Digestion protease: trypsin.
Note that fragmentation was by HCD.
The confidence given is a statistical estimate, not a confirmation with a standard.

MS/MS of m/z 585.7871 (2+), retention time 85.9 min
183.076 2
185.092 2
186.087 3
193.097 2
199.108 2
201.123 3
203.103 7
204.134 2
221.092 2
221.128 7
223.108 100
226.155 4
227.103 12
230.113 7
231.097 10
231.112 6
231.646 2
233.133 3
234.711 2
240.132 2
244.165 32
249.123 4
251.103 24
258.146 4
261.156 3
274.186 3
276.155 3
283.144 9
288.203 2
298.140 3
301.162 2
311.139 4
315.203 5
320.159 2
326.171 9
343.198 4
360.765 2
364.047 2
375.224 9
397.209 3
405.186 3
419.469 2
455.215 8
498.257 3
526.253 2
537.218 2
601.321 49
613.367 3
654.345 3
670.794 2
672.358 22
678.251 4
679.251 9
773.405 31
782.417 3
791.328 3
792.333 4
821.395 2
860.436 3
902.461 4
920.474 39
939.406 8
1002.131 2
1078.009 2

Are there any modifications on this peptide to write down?
Negative.

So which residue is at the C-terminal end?
That is lysine (K).

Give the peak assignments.
  223.108 a(2)
  601.321 y(5)
  920.474 y(8)
  773.405 y(7)
  251.103 b(2)
  672.358 y(6)
  227.103 PE internal
  375.224 y(3)
  326.171 PEV internal
  283.144 YF-CO internal
  455.215 PEVE internal
  221.128 FT-CO internal
  231.112 FT-H2O internal
  902.461 y(8)-H2O
  311.139 YF internal
  258.146 y(2)-H2O
  249.123 FT internal
  276.155 y(2)
  397.209 APEV internal
  298.140 APE internal
  654.345 y(6)-H2O
  301.162 y(5)^2
  199.108 PE-CO internal
  320.159 FTA internal

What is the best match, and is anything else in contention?
1) SYFTAPEVEK 99%

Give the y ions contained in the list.
y2, y3, y5, y6, y7 and y8.

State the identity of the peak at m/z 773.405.
m/z 773.405: y(7), the last 7 residues (TAPEVEK), charge 1+.

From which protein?
Carboxyl-terminal protease (prc, Q8KDJ6), residues 61 to 70.